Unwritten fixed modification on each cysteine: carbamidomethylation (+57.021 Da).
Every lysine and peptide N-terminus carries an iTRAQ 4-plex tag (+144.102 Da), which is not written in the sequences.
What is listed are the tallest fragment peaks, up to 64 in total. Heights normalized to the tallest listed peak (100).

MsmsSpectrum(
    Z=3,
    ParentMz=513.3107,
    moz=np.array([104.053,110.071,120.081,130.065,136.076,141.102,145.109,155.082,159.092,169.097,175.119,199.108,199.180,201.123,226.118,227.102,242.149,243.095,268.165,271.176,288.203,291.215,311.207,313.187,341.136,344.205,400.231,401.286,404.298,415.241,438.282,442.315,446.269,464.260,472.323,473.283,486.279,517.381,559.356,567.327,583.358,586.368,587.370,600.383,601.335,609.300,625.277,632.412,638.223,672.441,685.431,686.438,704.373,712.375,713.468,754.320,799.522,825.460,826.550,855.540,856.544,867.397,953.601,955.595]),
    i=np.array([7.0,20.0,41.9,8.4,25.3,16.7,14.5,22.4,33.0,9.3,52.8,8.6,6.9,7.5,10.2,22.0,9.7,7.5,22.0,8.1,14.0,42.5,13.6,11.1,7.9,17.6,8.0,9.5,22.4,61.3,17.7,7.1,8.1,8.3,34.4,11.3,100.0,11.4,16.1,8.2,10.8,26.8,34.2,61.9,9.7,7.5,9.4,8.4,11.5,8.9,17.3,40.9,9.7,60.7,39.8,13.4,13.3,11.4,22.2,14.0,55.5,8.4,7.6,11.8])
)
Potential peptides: {"AGAAAPELLQALLR": "99%"}
Modified residues: only the fixed ones
Calculated monoisotopic mass: 1536.9110 Da
Precursor error: -0.4 ppm
Explained intensity: 42%
Bond coverage: 11 of 13
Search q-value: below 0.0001
Protein: Nuclear factor NF-kappa-B p100 subunit (Nfkb2, Q9WTK5)
Residues: 570-583
Neutral mass: 1536.910 Da
Order taken from the database: A1-A3
Annotation: 175.119 y1, 288.203 y2, 401.286 y3, 472.323 y4, 600.383 y5, 713.468 y6, 826.550 y7, 955.595 y8, 344.205 b3, 415.241 b4, 486.279 b5, 712.375 b7, 825.460 b8, 271.176 y2-NH3, 583.358 y5-NH3, 313.187 internal LQA, 145.109 whole tag

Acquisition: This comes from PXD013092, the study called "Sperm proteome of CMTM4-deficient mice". Species: Mus musculus. Sample details: material: sperm; itraq mix: Cmtm4 knockout and wild type. Enzyme: trypsin. Instrument used: Q Exactive.